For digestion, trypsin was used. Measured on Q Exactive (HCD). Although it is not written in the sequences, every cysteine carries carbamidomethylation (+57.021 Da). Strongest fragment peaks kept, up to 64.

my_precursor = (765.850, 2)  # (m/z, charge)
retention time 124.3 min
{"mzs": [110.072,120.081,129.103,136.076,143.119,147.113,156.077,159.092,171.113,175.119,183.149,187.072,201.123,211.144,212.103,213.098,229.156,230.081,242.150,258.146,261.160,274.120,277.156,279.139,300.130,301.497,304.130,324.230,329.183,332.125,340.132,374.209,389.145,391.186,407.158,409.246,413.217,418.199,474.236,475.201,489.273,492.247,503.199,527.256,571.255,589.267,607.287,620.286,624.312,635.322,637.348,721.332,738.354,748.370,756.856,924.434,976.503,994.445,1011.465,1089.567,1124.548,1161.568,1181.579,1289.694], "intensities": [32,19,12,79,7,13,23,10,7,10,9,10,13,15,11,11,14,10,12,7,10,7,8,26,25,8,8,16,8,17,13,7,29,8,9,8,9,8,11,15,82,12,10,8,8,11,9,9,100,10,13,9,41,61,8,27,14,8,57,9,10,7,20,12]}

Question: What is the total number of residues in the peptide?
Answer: Number of residues: 14.

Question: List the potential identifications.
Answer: EGYGLSWNPNLSGH [99%]

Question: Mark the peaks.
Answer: 110.072 [immonium H], 136.076 [immonium Y], 143.119 [int. GL-CO], 156.077 [y1], 159.092 [immonium W], 171.113 [int. GL], 187.072 [b2], 201.123 [int. LS], 212.103 [int. NP], 213.098 [y2], 258.146 [int. GLS], 274.120 [int. SW], 300.130 [y3], 332.125 [b3-H2O], 389.145 [b4-H2O], 407.158 [b4], 413.217 [y4], 527.256 [y5], 589.267 [b6-H2O], 607.287 [y6-NH3], 624.312 [y6], 721.332 [y7-NH3], 738.354 [y7], 756.856 [p-H2O++], 924.434 [y8], 994.445 [y9-NH3], 1011.465 [y9], 1124.548 [y10], 1181.579 [y11]

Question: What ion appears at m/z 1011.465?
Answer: m/z 1011.465 is identified as y9, representing the last 9 residues (SWNPNLSGH), charge 1+.

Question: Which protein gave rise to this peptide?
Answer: Histone-binding protein RBBP4 (RBBP4, Q9W7I5, Gallus gallus), residues 179 to 192; it is shared, with other genes numbering 6.

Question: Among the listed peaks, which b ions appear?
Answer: b2 and b4.

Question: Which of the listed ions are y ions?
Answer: y1, y2, y3, y4, y5, y6, y7, y8, y9, y10 and y11.